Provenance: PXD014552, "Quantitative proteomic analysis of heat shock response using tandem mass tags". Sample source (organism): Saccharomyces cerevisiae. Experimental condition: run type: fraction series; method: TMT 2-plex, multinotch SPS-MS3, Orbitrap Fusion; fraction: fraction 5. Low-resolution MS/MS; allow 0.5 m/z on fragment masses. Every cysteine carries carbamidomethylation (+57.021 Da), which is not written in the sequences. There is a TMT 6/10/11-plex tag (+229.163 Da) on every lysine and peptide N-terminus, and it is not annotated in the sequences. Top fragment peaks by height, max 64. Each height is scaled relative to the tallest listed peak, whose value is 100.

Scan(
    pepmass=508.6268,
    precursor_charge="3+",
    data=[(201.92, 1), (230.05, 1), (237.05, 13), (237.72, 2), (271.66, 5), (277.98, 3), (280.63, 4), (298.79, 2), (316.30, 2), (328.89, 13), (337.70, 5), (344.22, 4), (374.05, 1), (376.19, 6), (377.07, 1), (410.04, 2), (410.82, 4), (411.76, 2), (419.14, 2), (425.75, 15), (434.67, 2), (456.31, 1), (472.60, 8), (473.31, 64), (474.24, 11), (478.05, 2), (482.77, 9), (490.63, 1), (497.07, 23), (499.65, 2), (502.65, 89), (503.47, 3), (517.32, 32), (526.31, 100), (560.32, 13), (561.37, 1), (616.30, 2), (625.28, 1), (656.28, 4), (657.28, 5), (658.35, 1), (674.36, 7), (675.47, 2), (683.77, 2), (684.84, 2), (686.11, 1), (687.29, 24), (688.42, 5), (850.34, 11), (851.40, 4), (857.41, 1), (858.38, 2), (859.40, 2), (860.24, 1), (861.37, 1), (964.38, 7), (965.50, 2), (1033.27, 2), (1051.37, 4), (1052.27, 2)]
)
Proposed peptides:
1. ILCAYNSPK	99%
Mods: only the fixed ones
Chemical formula: C63[13C]8H116N14[15N]2O18S
Theoretical neutral mass: 1522.8583 Da
Backbone bonds with an ion: 6 of 8
Protein match: Squalene epoxidase ERG1 (ERG1, P32476)
Order not fixed by the main ion series: I1-C3
Peak assignments:
237.05	y2++
280.63	y3++
328.89	y4-H2O++
337.70	y4++
344.22	b4++
376.19	y1
377.07	y1 M+1
425.75	b5++
473.31	y2
474.24	y2 M+1
482.77	b6++
502.65	parent-H2O+++
517.32	b7-H2O++
526.31	b7++
560.32	y3
561.37	y3 M+1
616.30	b3
656.28	y4-H2O
657.28	y4-NH3
658.35	y4-NH3 M+1
674.36	y4
675.47	y4 M+1
687.29	b4
688.42	b4 M+1
850.34	b5
851.40	b5 M+1
964.38	b6
965.50	b6 M+1